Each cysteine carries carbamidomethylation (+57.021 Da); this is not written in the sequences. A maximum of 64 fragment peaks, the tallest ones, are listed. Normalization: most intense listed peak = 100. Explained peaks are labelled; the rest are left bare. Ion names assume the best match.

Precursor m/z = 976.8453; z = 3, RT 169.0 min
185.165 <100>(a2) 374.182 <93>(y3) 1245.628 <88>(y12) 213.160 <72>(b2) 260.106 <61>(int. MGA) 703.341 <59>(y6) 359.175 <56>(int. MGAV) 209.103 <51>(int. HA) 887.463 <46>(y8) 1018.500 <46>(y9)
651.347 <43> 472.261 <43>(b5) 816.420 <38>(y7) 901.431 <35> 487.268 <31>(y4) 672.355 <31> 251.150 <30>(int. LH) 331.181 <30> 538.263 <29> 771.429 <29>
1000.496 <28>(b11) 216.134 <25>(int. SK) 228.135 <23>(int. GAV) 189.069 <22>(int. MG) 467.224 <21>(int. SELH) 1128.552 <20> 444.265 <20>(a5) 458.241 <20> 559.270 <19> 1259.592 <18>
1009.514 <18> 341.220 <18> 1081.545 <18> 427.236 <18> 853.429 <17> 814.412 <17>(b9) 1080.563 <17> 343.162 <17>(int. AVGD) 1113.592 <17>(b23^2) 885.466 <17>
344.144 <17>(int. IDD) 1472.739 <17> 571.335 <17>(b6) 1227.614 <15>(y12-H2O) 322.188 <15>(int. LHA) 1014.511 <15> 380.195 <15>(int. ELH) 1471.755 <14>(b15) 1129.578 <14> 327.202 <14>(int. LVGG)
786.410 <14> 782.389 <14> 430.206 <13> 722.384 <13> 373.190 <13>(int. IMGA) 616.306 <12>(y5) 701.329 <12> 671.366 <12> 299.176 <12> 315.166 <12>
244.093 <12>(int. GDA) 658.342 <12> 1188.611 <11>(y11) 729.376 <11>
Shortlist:
- VIMGAVGDAVSKIDDLVGGLMALSELHAF: 99%
Modified residues: none
Calculated mass: 2927.5137 Da
Error: +0.1 ppm
Matched intensity: 67%
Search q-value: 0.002
Observed mass: 2927.514 Da
Specificity: one end was not made by the enzyme
Order taken from the database: V1-I2, M3-A5, G7-A9, V10-S11, K12-D15, L16-V17, G19-L20, H27-F29

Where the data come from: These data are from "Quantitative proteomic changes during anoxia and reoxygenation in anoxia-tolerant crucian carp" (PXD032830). Digestion enzyme: trypsin. Acquisition was done on Q Exactive.